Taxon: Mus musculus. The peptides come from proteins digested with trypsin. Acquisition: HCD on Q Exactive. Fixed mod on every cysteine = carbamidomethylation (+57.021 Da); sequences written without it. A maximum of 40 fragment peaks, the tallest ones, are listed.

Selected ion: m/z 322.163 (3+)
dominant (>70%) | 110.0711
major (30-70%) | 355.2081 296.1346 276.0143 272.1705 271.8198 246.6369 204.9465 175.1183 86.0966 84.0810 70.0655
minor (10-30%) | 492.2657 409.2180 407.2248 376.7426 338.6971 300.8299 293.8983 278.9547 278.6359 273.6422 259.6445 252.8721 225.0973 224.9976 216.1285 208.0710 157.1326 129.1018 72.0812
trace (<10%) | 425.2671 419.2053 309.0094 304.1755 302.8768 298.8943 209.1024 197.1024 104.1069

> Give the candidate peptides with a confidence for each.
SHALHM(ox)PR
How sure: confident

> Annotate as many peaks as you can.
175.1183,y1
272.1705,y2
419.2053,y3
278.6359,y4^2+
225.0973,b2
296.1346,b3
409.2180,b4
273.6422,b5^2+
355.2081,y3-64
492.2657,y4-64
246.6369,y4-64^2+
197.1024,a2
300.8299,parent-64^3+
209.1024,internal-HA
70.0655,imm P
86.0966,imm L/I
110.0711,imm H

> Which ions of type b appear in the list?
b2, b3, b4 and b5.

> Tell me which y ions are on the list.
y1, y2, y3 and y4.

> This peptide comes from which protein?
Protein phosphatase 1 regulatory subunit (Ppp1r3d, A2AJW4), residues 261 to 268.